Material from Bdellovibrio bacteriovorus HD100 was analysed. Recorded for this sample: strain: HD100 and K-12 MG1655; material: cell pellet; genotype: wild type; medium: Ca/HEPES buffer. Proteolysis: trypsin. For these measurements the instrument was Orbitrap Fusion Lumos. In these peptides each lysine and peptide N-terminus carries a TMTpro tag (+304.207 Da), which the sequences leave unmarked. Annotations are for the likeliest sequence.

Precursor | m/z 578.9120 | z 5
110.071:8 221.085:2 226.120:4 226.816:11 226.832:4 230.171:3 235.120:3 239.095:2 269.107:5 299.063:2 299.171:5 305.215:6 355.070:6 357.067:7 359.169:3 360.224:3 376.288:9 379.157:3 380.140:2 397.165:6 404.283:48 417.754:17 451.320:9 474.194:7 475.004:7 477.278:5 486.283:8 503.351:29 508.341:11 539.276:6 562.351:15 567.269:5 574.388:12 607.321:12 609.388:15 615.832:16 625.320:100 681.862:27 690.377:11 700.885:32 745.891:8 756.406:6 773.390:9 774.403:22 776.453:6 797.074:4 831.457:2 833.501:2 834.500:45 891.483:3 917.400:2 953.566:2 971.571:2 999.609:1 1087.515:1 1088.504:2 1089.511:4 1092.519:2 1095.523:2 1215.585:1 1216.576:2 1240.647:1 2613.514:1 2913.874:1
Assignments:
625.320	b(9)²⁺
404.283	b(1)
834.500	y(5)
700.885	y(10)²⁺
503.351	b(2)
681.862	b(10)²⁺
774.403	b(12)²⁺
417.754	y(5)²⁺
615.832	y(8)²⁺
609.388	y(3)
607.321	y(8)-NH3²⁺
574.388	b(3)
508.341	y(2)
376.288	a(1)
451.320	y(1)
110.071	imm H
745.891	b(11)²⁺
486.283	y(6)²⁺
474.194	int SDDR
305.215	whole tag
756.406	y(11)-NH3²⁺
397.165	int QMH
776.453	b(5)
477.278	y(6)-H2O²⁺
299.171	int IQG
269.107	int MH
226.120	int PQ
360.224	y(4)-H2O²⁺
235.120	int HP
359.169	int DRS
Peptide: VVASDDRSDIQGLQMHPQTGK [99%]
Formula: C110[13C]14H206N32[15N]4O40S
Calculated mass: 2889.5264 Da
Precursor neutral mass: 2889.524 Da